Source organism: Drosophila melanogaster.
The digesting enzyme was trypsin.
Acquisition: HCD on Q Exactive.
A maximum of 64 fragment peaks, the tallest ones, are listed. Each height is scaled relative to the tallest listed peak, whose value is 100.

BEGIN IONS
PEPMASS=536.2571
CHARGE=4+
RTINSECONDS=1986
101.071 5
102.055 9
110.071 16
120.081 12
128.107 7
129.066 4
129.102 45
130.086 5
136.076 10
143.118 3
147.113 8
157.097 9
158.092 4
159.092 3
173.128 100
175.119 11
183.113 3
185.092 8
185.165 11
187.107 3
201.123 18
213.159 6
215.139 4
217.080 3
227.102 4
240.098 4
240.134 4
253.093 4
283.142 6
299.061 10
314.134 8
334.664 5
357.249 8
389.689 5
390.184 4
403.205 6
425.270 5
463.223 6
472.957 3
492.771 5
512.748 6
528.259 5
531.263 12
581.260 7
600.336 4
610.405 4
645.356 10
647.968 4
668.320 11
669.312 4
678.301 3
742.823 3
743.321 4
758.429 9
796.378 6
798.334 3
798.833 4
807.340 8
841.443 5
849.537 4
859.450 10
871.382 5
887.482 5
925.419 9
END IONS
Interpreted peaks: 175.119: y1, 403.205: y3, 531.263: y4, 668.320: y5, 334.664: y5++, 796.378: y6, 925.419: y7, 512.748: y8++, 678.301: y11++, 742.823: y12++, 807.340: y13++, 871.382: y14++, 581.260: y14+++, 647.968: y16+++, 201.123: b2, 158.092: y1-NH3, 390.184: y6-NH3++, 798.334: y13-H2O++, 798.833: y13-NH3++, 183.113: b2-H2O, 173.128: a2, 217.080: internal DT, 101.071: Imm-Q, 102.055: Imm-E, 110.071: Imm-H, 743.321: y12++ isotope
Match: SISLKEEDTDVEQHQNNR
Confidence in the match: secure
Could also be: n/a
Precursor error: +0.4 ppm
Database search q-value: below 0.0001